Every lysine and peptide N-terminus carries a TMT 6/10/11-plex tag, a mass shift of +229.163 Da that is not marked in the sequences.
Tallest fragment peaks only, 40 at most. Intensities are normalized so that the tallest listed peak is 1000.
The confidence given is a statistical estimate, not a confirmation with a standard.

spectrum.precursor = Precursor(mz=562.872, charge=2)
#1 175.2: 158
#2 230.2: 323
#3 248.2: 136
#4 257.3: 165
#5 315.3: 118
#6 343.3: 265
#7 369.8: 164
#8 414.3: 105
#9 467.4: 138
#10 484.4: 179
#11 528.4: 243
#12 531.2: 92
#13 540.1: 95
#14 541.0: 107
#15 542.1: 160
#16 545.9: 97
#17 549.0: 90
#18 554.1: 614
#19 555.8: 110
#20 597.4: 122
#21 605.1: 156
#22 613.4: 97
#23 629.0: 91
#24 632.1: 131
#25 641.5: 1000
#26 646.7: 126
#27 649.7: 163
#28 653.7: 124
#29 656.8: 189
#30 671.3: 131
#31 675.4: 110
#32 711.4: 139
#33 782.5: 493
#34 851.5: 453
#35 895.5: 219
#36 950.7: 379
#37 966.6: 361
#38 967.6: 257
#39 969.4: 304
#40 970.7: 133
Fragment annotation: 175.2: y1, 484.4: y4, 597.4: y5, 711.4: y6, 782.5: y7, 343.3: b1, 414.3: b2, 528.4: b3, 641.5: b4, 851.5: b6, 950.7: b7, 467.4: y4-NH3, 315.3: a1, 613.4: a4, 554.1: p-H2O^2
Proposed peptides:
1. LANLPLVR - 99%
Mods: only the fixed ones | Calculated mass: 1123.7280 Da | Share of listed intensity explained: 53% | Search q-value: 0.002 | Neutral mass: 1123.729 Da | Order not fixed by the main ion series: P5-L6

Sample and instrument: Digestion was done with trypsin. Acquired on Orbitrap Fusion Lumos with CID. The fragment scans are low resolution (about ±0.5 m/z).